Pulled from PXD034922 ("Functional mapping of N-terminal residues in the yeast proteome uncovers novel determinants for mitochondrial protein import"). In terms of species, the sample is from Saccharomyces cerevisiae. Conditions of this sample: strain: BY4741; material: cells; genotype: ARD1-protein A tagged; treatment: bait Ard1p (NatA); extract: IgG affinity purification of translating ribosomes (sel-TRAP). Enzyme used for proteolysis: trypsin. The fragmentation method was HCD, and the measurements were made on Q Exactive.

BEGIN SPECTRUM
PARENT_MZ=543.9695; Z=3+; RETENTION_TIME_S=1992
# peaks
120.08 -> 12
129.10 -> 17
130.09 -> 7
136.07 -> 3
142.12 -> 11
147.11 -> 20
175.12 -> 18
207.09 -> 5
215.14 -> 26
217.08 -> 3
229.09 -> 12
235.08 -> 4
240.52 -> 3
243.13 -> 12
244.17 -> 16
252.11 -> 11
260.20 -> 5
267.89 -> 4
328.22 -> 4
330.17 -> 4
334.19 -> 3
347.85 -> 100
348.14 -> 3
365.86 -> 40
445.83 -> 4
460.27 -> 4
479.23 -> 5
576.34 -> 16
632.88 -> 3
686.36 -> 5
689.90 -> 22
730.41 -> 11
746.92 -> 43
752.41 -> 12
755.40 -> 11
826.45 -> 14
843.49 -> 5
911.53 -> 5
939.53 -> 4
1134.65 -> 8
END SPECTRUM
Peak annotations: 175.12: y1; 235.08: b2-NH3; 252.11: b2; 348.14: b3-H2O; 460.27: y3; 479.23: b4; 576.34: y9^2+; 632.88: y10^2+; 686.36: y5; 689.90: y11^2+; 746.92: y12^2+; 1134.65: y9-NH3
Ranked matches:
* HNNIPIVRPEWVR (prob. 0.99)
Mods: none
Molecular formula: C74H116N24O18
Calculated mass: 1628.8899 Da
Precursor mass error: -2.0 ppm
Backbone bonds with an ion: 7 of 12
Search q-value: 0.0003
Protein's organism: Saccharomyces cerevisiae